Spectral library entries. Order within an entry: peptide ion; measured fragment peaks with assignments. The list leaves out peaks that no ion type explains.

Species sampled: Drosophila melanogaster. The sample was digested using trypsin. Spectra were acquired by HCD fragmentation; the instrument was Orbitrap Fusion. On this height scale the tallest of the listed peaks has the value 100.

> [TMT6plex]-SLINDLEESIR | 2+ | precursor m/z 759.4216
(158.092, 15) "y1-NH3"
(173.128, 9) "int SI-CO"
(175.119, 77) "y1"
(201.123, 11) "int SI"
(230.077, 7) "int ND"
(230.170, 64) "cleaved tag"
(243.134, 7) "int LE"
(259.092, 5) "int EE"
(271.176, 12) "y2-NH3"
(288.203, 11) "y2"
(289.207, 20) "a1"
(317.202, 50) "b1"
(343.161, 9) "int IND"
(358.208, 8) "y3-NH3"
(375.235, 29) "y3"
(402.290, 18) "a2"
(430.285, 44) "b2"
(456.245, 6) "int LIND"
(504.276, 38) "y4"
(543.370, 30) "b3"
(633.315, 7) "y5"
(657.414, 17) "b4"
(746.403, 87) "y6"
(750.414, 11) "precursor-H2O^2"
(772.439, 100) "b5"
(861.430, 9) "y7"
(885.523, 22) "b6"
(958.441, 8) "y8-NH3"
(975.474, 32) "y8"
(986.574, 9) "a7"
(1014.563, 30) "b7"
(1088.557, 26) "y9"
(1143.607, 19) "b8"
(1201.638, 21) "y10"
(1212.630, 14) "b9-H2O"
(1230.637, 14) "b9"
Est. probability: 0.99

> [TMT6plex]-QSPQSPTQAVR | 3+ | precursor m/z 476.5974
(112.087, 5) "imm. R-NH3"
(158.092, 7) "y1-NH3"
(171.112, 13) "int AV"
(175.118, 28) "y1"
(226.118, 6) "int PQ"
(230.113, 5) "int TQ"
(230.170, 28) "cleaved tag"
(257.160, 8) "y2-NH3"
(274.187, 5) "y2"
(301.150, 6) "int TQA"
(327.166, 4) "int PTQ"
(330.233, 6) "a1"
(336.195, 4) "y6^2"
(345.224, 9) "y3"
(358.227, 31) "b1"
(417.265, 16) "a2"
(427.250, 15) "b2-H2O"
(428.233, 4) "b2-NH3"
(445.260, 100) "b2"
(456.256, 5) "y4-NH3"
(473.281, 19) "y4"
(574.330, 23) "y5"
(642.378, 5) "a4"
(653.371, 7) "y6-H2O"
(670.374, 17) "b4"
(671.382, 42) "y6"
(729.408, 5) "a5"
(757.402, 5) "b5"
(758.414, 20) "y7"
(886.475, 4) "y8"
Est. probability: 0.99

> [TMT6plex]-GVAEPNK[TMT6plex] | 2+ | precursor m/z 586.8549
(212.103, 2) "int PN"
(230.169, 100) "cleaved tag"
(259.196, 6) "a1"
(287.191, 29) "b1"
(358.264, 33) "a2"
(376.275, 30) "y1"
(386.259, 37) "b2"
(429.302, 12) "a3"
(457.297, 41) "b3"
(473.291, 5) "y2-NH3"
(490.318, 10) "y2"
(569.359, 2) "y3-H2O"
(570.344, 4) "y3-NH3"
(577.850, 7) "precursor-H2O^2"
(683.391, 4) "b5"
(698.402, 10) "y4-H2O"
(716.413, 18) "y4"
(769.440, 5) "y5-H2O"
(787.450, 24) "y5"
(797.436, 10) "b6"
(886.520, 6) "y6"
Est. probability: 0.98